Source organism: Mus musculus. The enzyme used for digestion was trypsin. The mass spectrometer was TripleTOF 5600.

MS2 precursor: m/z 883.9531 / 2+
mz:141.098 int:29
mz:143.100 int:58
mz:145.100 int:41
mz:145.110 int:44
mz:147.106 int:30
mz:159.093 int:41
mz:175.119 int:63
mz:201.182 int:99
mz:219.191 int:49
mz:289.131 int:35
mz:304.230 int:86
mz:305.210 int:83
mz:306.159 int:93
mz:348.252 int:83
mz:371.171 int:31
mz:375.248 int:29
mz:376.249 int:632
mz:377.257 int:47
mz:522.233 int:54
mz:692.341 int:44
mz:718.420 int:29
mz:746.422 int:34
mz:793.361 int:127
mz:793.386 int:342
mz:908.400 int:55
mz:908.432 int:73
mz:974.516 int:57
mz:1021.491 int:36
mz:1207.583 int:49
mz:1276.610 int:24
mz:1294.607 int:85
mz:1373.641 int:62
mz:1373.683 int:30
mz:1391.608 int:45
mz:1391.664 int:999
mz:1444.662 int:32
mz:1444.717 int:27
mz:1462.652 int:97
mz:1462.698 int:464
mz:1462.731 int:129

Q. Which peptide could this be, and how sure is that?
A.
#1 (+304.21)-APSWIDTGLSEMR - 0.99

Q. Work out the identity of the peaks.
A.
* 175.119 = y1
* 306.159 = y2
* 522.233 = y4
* 692.341 = y6
* 793.386 = y7
* 908.400 = y8
* 1021.491 = y9
* 1207.583 = y10
* 1294.607 = y11
* 1391.664 = y12
* 376.249 = b1
* 746.422 = b4
* 974.516 = b6
* 289.131 = y2-NH3
* 1276.610 = y11-H2O
* 1373.641 = y12-H2O
* 348.252 = a1
* 718.420 = a4
* 371.171 = PSW internal
* 159.093 = imm(W)
* 305.210 = whole tag

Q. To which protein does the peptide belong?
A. Alpha-crystallin B chain (Cryab, P23927), residues 57 to 69.

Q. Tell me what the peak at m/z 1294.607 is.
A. The ion observed at m/z 1294.607 is y11. It represents the last 11 residues (SWIDTGLSEMR), charge 1+.